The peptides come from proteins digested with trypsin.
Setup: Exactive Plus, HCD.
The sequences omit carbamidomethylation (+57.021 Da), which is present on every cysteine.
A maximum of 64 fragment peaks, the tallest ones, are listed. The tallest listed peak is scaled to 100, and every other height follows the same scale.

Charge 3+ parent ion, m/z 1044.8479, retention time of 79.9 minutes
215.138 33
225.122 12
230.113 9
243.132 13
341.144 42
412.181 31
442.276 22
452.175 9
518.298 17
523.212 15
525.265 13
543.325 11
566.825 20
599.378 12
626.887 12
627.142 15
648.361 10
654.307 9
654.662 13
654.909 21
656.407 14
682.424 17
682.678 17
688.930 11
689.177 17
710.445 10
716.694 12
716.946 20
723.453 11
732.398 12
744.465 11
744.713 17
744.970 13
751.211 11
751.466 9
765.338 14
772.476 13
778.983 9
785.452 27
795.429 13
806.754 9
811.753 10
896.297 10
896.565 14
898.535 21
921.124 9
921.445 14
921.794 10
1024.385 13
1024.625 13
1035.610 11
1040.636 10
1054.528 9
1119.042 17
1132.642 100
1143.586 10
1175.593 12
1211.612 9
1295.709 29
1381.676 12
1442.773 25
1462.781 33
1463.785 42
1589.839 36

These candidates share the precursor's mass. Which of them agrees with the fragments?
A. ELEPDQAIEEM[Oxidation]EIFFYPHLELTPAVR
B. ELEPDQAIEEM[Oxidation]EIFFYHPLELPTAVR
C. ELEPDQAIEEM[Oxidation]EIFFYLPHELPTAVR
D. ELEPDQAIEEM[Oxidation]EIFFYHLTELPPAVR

Option A.

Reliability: 99%
Annotation: a2 (215.138), b2-H2O (225.122), b2 (243.132), internal PDQ (341.144), internal PDQA (412.181), y4 (442.276), y9^2+ (518.298), internal PDQAI (525.265), y5 (543.325), y10^2+ (566.825), y11^2+ (648.361), internal PDQAIE (654.307), y6 (656.407), b7-H2O (765.338), y7 (785.452), y13^2+ (795.429), y8 (898.535), y23^3+ (921.124), y17^2+ (1054.528), y18^2+ (1119.042), y10 (1132.642), y19-CH4SO^2+ (1143.586), y19^2+ (1175.593), y11 (1295.709), y12 (1442.773), y13 (1589.839)